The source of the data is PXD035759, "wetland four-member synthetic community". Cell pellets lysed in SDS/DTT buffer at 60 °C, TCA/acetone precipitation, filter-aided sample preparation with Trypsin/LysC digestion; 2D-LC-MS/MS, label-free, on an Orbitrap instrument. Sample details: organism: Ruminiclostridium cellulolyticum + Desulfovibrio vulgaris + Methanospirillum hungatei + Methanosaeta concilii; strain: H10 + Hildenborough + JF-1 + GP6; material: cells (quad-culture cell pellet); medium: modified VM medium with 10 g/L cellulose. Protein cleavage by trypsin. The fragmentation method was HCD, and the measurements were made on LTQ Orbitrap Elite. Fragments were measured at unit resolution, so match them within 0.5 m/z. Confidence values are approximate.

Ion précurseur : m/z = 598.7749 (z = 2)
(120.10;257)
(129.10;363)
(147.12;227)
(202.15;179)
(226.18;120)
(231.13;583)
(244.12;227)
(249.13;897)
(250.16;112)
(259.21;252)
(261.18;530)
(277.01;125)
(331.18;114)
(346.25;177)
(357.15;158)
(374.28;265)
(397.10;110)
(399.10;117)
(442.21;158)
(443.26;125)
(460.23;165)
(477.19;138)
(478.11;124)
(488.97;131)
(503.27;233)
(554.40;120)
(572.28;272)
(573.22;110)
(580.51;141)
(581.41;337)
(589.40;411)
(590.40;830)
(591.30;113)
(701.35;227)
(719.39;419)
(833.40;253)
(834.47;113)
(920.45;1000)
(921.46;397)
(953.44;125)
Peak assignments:
920.45	y8
249.13	a2
261.18	y2
719.39	y6
921.46	y8 M+1
129.10	y1-H2O
572.28	y5-H2O
374.28	y3
120.10	imm(F)
833.40	y7
259.21	b2-H2O
503.27	y4
147.12	y1
244.12	y2-NH3
701.35	y6-H2O
346.25	b3-H2O
460.23	b4-H2O
357.15	y3-NH3
277.01	b2
834.47	y7 M+1
573.22	y5-H2O M+1
Plausible peptides:
#1 EFSNESELNK - 99%
Calculated monoisotopic mass: 1195.5357 Da
Protein match: Indolepyruvate oxidoreductase subunit IorA (Ccel_0667, B8I7C3)
Measured neutral mass: 1195.535 Da